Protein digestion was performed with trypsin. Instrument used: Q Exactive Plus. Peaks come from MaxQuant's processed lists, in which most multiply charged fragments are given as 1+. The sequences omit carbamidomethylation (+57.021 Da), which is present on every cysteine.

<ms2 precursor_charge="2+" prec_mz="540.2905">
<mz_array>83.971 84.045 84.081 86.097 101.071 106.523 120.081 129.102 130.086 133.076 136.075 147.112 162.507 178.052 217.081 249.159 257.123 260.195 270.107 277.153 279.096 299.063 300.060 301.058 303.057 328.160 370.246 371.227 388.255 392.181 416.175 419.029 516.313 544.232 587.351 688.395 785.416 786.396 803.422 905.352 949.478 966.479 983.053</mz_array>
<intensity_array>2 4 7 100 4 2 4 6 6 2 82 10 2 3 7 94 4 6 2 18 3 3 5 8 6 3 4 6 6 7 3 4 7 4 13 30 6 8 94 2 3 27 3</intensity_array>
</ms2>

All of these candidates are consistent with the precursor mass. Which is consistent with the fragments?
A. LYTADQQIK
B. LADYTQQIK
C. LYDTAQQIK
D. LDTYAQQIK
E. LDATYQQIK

C, namely LYDTAQQIK.

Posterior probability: 99%
Peaks accounted for:
immonium Q-NH3 84.045
immonium K-NH3 84.081
immonium L/I 86.097
immonium Q 101.071
y1-H2O 129.102
y1-NH3 130.086
immonium Y 136.075
y1 147.112
internal DT 217.081
a2 249.159
internal QQ 257.123
y2 260.195
b2 277.153
internal YD 279.096
internal AQQ 328.160
y3-H2O 370.246
y3-NH3 371.227
y3 388.255
b3 392.181
internal DTAQ 416.175
y4 516.313
y5 587.351
y6 688.395
y7-H2O 785.416
y7-NH3 786.396
y7 803.422
y8 966.479